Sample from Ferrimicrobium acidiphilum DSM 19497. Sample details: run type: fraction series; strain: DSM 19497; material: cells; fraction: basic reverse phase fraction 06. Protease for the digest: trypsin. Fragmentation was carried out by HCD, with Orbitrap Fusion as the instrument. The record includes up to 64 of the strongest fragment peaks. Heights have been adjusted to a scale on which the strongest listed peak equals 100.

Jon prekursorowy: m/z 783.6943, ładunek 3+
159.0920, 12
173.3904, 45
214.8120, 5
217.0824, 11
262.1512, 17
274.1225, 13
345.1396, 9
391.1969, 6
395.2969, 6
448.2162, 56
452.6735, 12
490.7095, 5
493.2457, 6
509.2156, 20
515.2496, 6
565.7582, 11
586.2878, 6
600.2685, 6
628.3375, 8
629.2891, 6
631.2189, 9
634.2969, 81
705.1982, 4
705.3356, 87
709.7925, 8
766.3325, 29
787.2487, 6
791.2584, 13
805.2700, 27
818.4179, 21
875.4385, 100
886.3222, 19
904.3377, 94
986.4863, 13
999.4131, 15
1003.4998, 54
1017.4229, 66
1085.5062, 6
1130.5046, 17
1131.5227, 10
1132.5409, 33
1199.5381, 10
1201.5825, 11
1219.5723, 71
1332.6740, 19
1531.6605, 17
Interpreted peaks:
159.0920 imm(W)
217.0824 SE internal
262.1512 y2
274.1225 b2
345.1396 SEQ internal
391.1969 y3
448.2162 y4
493.2457 y9-H2O^2+
634.2969 y5
705.3356 y6
805.2700 b7
818.4179 y7
875.4385 y8
886.3222 b8-H2O
904.3377 b8
999.4131 b9-H2O
1003.4998 y9
1017.4229 b9
1130.5046 b10
1132.5409 y10
1199.5381 b11-H2O
1219.5723 y11
1531.6605 b14
Top hit: IC[Carbamidomethyl]DDGDEVLLSEQGLAWGESR
How sure: confident
Elemental formula: C98H153N27O38S; Mass error: +0.9 ppm; Share of listed intensity explained: 76%; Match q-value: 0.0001; Observed mass: 2348.061 Da; Residues whose order the peaks leave open: I1-C2, D3-E7, S20-R21